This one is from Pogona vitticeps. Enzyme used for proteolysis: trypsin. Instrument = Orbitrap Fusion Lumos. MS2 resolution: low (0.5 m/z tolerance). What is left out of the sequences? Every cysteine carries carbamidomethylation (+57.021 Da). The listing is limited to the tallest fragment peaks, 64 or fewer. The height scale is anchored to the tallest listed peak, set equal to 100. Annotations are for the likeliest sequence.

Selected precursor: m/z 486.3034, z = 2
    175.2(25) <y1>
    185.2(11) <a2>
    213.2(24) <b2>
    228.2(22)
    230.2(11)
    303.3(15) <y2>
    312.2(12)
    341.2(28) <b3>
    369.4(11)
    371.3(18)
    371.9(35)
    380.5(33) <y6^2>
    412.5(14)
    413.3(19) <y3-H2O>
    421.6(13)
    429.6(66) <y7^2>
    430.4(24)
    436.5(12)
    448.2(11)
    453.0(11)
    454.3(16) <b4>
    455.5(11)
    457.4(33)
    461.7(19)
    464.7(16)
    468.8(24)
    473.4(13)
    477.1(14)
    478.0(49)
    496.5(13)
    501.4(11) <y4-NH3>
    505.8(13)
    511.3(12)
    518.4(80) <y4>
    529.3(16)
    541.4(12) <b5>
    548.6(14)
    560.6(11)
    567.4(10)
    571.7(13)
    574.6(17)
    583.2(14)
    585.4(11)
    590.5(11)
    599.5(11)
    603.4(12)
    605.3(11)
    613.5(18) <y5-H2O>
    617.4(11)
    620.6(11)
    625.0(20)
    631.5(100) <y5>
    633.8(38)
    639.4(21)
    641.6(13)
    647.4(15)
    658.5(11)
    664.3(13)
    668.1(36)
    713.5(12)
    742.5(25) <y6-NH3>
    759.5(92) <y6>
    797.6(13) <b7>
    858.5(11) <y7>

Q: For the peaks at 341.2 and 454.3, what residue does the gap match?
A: A gap of 113.1 fits leucine or isoleucine (L/I), residue mass 113.1.

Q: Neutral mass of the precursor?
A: Evaluating 2 × (m/z − 1.00728) gives 970.592 Da.

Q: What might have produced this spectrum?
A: (ac)-AVQISKKR, 99%

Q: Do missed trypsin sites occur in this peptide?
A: 2 skipped, after K6 and K7.

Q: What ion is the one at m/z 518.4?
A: The signal at m/z 518.4 is annotated y4: the last 4 residues (SKKR), charge 1+.

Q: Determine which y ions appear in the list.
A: y1, y2, y4, y5, y6 and y7.

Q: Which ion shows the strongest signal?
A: m/z 631.5 = y5; the last 5 residues (ISKKR), charge 1+.